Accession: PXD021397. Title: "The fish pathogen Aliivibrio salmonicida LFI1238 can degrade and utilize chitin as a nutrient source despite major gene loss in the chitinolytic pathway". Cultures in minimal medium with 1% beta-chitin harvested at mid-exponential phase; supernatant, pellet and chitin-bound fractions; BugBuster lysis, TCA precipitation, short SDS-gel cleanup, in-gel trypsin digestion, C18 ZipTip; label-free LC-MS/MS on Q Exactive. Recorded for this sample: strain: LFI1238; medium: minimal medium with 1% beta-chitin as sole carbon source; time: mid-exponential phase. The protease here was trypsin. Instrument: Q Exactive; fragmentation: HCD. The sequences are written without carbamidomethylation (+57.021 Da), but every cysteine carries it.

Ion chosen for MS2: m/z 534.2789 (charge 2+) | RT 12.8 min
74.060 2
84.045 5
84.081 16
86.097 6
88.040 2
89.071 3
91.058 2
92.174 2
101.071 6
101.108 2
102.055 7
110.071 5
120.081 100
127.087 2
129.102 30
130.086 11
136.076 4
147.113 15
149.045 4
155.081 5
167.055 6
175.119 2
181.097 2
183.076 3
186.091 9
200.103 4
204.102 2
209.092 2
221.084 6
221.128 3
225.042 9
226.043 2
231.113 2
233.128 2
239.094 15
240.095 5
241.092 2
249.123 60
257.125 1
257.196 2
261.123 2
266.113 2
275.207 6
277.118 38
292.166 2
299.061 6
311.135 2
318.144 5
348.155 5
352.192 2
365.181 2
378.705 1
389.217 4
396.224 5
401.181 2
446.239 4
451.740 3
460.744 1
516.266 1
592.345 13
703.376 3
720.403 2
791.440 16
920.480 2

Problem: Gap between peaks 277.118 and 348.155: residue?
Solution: Here the gap is 71.037, a match for alanine (A) with its residue mass of 71.037.

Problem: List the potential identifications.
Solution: FEAQGPYKK
How sure: 99%

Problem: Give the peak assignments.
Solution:
| m/z | ion |
|---|---|
| 84.045 | E-H2O immonium |
| 84.081 | K-NH3 immonium |
| 101.071 | Q immonium |
| 101.108 | K immonium |
| 102.055 | E immonium |
| 120.081 | F immonium |
| 127.087 | internal-GP-CO |
| 129.102 | y_1-H2O |
| 130.086 | y_1-NH3 |
| 136.076 | Y immonium |
| 147.113 | y_1 |
| 155.081 | internal-GP |
| 200.103 | internal-AQ |
| 233.128 | internal-PY-CO |
| 249.123 | a_2 |
| 257.125 | internal-AQG |
| 257.196 | y_2-H2O |
| 261.123 | internal-PY |
| 275.207 | y_2 |
| 277.118 | b_2 |
| 292.166 | internal-YK |
| 318.144 | internal-GPY |
| 348.155 | b_3 |
| 352.192 | y_6-NH3++ |
| 389.217 | internal-PYK |
| 396.224 | y_7++ |
| 446.239 | internal-GPYK |
| 451.740 | y_8-H2O++ |
| 460.744 | y_8++ |
| 592.345 | y_5 |
| 703.376 | y_6-NH3 |
| 720.403 | y_6 |
| 791.440 | y_7 |
| 920.480 | y_8 |